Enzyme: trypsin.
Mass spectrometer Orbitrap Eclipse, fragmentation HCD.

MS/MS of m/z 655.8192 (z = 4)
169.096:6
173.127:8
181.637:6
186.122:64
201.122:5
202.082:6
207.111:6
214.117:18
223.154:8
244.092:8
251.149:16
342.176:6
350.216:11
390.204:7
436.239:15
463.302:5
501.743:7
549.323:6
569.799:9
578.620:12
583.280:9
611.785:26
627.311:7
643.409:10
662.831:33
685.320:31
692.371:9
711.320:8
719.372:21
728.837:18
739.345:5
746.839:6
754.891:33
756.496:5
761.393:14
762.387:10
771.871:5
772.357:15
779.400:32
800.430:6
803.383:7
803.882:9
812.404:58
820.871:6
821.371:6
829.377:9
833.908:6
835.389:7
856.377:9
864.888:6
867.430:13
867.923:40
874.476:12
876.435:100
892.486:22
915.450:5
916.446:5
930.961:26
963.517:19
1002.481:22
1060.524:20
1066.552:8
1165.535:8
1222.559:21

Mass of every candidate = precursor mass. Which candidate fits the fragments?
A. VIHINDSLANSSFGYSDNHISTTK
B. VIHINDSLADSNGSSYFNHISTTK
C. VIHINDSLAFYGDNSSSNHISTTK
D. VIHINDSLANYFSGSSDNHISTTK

Answer: A

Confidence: 99%
Fragment ions:
173.13 → internal-SL-CO
201.12 → internal-SL
202.08 → internal-NS
223.15 → b4-H2O(2+)
251.15 → internal-IH
350.22 → b3
390.20 → b7(2+)
436.24 → y4
463.30 → b4
501.74 → y9(2+)
549.32 → y5
583.28 → y10(2+)
611.79 → y11(2+)
685.32 → y12(2+)
692.37 → b6
728.84 → y13(2+)
761.39 → b7-H2O
762.39 → b7-NH3
772.36 → y14(2+)
779.40 → b7
800.43 → y7
803.38 → y22(3+)
820.87 → y15-NH3(2+)
821.37 → y15-NH3(2+) 13C
829.38 → y15(2+)
856.38 → y16-NH3(2+)
864.89 → y16(2+)
874.48 → b8-H2O
892.49 → b8
915.45 → y8
916.45 → y8 13C
963.52 → b9
1002.48 → y9
1060.52 → b10-NH3
1165.54 → y10
1222.56 → y11